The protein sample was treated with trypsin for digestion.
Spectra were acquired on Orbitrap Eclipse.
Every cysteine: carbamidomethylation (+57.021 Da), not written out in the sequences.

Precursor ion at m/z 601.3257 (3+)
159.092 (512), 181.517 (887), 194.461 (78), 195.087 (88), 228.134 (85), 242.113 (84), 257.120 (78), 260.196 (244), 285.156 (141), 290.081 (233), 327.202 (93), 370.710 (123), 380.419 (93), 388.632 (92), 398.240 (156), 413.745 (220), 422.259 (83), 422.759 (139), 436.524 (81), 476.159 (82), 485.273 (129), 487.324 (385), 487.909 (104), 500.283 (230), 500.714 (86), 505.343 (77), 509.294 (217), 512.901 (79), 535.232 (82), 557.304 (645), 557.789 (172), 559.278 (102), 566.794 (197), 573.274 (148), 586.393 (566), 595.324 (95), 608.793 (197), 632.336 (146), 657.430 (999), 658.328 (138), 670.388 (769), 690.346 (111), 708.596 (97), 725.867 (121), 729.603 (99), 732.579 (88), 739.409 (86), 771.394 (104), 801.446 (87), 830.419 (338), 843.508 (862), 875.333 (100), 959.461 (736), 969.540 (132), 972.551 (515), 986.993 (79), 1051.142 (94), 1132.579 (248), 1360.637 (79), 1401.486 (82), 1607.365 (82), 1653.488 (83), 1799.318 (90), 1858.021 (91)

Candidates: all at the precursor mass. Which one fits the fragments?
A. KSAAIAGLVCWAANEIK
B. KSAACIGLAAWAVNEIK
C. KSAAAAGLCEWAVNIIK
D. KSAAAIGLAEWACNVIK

The answer is C, KSAAAAGLCEWAVNIIK. b and y ions with a match: 1 for A, 1 for B, 17 for C and 1 for D.

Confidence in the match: 99%
What each peak is: 159.09 immonium W | 228.13 int(NI) | 260.20 y2 | 285.16 int(AVN) | 290.08 int(CE) | 327.20 int(VNI) | 398.24 int(AVNI) | 413.75 y7-NH3²⁺ | 422.26 y7²⁺ | 476.16 int(CEW) | 487.32 y4 | 500.28 b6 | 557.30 b7 | 557.79 y9-H2O²⁺ | 566.79 y9²⁺ | 573.27 b11²⁺ | 586.39 y5 | 595.32 precursor-H2O³⁺ | 608.79 b12²⁺ | 657.43 y6 | 658.33 b13²⁺ | 670.39 b8 | 830.42 b9 | 843.51 y7 | 959.46 b10 | 972.55 y8 | 1132.58 y9